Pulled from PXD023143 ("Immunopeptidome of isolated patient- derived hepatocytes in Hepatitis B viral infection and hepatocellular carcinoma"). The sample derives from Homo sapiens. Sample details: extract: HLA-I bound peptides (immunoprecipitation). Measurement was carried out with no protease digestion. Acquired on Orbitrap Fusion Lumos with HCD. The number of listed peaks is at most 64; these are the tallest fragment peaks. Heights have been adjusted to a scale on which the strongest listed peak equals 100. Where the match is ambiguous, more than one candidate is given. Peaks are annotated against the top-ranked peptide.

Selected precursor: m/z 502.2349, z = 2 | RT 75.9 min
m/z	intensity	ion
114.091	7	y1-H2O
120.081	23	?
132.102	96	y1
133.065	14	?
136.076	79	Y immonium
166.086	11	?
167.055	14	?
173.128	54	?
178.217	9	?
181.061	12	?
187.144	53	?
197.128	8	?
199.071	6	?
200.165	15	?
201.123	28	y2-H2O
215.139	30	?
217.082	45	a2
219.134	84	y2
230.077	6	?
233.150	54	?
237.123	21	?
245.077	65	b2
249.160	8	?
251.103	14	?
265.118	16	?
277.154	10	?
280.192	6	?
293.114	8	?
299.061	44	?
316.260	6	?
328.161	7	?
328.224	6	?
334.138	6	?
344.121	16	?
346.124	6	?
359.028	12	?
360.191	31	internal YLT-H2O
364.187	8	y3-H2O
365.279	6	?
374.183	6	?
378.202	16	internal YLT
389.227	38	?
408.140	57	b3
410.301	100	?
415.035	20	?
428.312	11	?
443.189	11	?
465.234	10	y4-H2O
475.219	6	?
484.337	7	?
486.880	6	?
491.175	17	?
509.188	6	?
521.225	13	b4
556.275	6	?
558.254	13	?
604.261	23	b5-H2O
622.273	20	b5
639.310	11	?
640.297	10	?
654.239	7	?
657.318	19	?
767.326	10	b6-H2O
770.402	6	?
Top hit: DEYLTYSL - 99%
PTMs: none; Cleavages seen: 6 of 7; From protein: Guanylate-binding protein 1 (GBP1, P32455); Residues: 199-206; Residues whose order the peaks leave open: D1-E2